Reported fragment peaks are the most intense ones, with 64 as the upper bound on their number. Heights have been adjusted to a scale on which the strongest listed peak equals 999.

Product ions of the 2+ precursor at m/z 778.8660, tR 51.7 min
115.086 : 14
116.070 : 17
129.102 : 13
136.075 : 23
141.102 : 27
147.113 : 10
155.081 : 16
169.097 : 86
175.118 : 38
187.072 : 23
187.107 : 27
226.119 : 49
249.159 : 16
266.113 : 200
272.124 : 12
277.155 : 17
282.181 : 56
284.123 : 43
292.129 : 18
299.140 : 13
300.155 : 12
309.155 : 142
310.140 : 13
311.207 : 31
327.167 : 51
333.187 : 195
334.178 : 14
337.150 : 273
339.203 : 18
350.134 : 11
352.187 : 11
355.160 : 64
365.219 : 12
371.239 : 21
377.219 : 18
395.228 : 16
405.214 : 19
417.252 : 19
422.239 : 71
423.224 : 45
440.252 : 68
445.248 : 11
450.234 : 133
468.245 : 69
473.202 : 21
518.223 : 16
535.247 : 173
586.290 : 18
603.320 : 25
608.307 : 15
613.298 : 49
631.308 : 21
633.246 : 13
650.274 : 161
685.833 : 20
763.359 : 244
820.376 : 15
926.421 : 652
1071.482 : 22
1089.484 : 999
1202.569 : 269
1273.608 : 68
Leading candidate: EGPALYYIDSDGTR [0.99]
PTMs: none
Theoretical neutral mass: 1555.7155 Da
Protein: Proteasome subunit beta (SMACR_02780, A0A8S8ZVE2)
Location: 177-190
Neutral mass: 1555.717 Da
Specificity: one end was not made by the enzyme
Order not shown by the fragments: E1-G2, S10-D11, G12-T13
Assigned peaks: 175.12 -> y1+ | 333.19 -> y3+ | 535.25 -> y5+ | 650.27 -> y6+ | 763.36 -> y7+ | 926.42 -> y8+ | 1089.48 -> y9+ | 1202.57 -> y10+ | 1273.61 -> y11+ | 685.83 -> y12++ | 187.07 -> b2+ | 284.12 -> b3+ | 355.16 -> b4+ | 468.25 -> b5+ | 631.31 -> b6+ | 518.22 -> y5-NH3+ | 633.25 -> y6-NH3+ | 1071.48 -> y9-H2O+ | 266.11 -> b3-H2O+ | 337.15 -> b4-H2O+ | 450.23 -> b5-H2O+ | 613.30 -> b6-H2O+ | 327.17 -> a4+ | 440.25 -> a5+ | 141.10 -> internal PA-CO | 155.08 -> internal GP | 169.10 -> internal PA | 226.12 -> internal GPA | 249.16 -> internal LY-CO | 277.16 -> internal LY | 282.18 -> internal PAL | 339.20 -> internal GPAL | 608.31 -> internal PALYY | 136.08 -> immonium Y

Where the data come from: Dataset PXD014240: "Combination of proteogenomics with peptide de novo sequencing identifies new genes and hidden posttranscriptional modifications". The sample was sourced from Sordaria macrospora. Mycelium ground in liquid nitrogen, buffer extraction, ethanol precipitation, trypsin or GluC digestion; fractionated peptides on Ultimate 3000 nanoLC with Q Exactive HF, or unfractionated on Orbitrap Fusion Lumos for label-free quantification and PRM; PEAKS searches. Recorded for this sample: strain: R19027 (wild type); genotype: wild type; genome: PRJNA391581; material: mycelium; time: 7 days; medium: BMM liquid medium; method: trypsin digestion, pH 8. Peptides were generated by digestion with trypsin.